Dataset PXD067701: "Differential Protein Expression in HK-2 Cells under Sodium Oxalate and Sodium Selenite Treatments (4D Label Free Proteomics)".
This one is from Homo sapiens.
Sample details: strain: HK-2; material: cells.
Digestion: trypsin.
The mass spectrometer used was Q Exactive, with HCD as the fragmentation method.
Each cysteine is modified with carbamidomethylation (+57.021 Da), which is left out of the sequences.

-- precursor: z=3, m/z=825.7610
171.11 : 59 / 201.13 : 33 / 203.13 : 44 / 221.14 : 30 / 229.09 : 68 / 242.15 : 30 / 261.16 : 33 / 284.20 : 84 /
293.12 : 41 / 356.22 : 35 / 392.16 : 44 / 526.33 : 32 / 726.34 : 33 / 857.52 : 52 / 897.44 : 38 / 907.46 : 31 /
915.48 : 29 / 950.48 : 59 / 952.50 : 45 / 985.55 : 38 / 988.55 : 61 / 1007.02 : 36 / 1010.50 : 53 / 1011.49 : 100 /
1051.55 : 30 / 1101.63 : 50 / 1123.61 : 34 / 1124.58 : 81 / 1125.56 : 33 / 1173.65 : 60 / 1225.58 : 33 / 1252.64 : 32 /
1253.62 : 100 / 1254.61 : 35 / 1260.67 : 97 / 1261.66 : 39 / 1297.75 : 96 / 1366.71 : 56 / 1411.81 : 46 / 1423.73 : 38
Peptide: GLYELSASNFELHVAQGDHFIK
Probability: 60%
Lower-ranked matches: something else, 40%
Observed mass: 2474.261 Da
Identified fragments: y8 at 915.48 | y17^2 at 950.48 | y18^2 at 1007.02 | b2 at 171.11 | y8-18 at 897.44